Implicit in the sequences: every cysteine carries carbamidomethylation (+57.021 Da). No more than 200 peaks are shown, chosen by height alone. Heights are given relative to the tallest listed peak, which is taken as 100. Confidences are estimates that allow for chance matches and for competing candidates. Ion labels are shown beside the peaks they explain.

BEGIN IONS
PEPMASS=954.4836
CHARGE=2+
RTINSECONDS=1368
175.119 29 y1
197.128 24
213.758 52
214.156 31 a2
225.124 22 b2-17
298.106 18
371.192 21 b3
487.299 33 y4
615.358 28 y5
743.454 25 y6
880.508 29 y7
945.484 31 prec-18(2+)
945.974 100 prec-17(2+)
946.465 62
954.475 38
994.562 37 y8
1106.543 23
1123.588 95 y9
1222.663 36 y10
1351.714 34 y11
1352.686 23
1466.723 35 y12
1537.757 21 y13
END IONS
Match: QLEADEVENHKQLAQR, very strong
Mods: none
Molecular formula: C79H130N26O29
Precursor error: +1.5 ppm
Intensity explained: 72%
Neutral mass: 1906.953 Da
Residues whose order the peaks leave open: Q1-E3, L13-Q15

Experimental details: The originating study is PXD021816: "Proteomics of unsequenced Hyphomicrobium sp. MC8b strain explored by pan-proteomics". Organism: Hyphomicrobium sp. MC8b. The sample: strain: MC8b; material: cells; medium: mineral minimal medium; time: exponential phase; genome: PRJEB40967. The proteins underwent trypsin digestion. What were the spectra measured on? Q Exactive HF.